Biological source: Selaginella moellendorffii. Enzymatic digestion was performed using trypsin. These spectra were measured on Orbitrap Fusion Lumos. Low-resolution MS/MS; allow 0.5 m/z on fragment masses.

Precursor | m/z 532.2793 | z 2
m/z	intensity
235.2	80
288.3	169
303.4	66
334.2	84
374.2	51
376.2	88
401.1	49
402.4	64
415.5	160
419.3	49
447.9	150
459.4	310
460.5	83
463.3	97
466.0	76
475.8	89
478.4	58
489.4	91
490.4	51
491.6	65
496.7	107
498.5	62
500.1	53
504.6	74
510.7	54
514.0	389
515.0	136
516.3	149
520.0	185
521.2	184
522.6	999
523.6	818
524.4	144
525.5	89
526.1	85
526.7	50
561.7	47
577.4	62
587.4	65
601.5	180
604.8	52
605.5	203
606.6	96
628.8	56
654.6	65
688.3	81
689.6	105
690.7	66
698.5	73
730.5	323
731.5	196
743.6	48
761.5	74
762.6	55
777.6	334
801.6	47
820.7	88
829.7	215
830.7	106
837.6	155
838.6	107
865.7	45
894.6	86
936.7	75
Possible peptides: {"SFVEAAGVQR": "near certain"}
Chemical formula: C46H74N14O15; Calculated monoisotopic mass: 1062.5458 Da; Intensity explained: 31%; Bonds covered: 6 of 9; Neutral mass: 1062.544 Da
Identified fragments: 235.2 [b2] | 303.4 [y2] | 334.2 [b3] | 402.4 [y3] | 415.5 [y8++] | 459.4 [y4] | 460.5 [y4 isotope] | 463.3 [b4] | 516.3 [b5-H2O] | 577.4 [a6] | 587.4 [b6-H2O] | 601.5 [y6] | 605.5 [b6] | 606.6 [b6 isotope] | 730.5 [y7] | 731.5 [y7 isotope] | 743.6 [b8-H2O] | 761.5 [b8] | 829.7 [y8] | 830.7 [y8 isotope]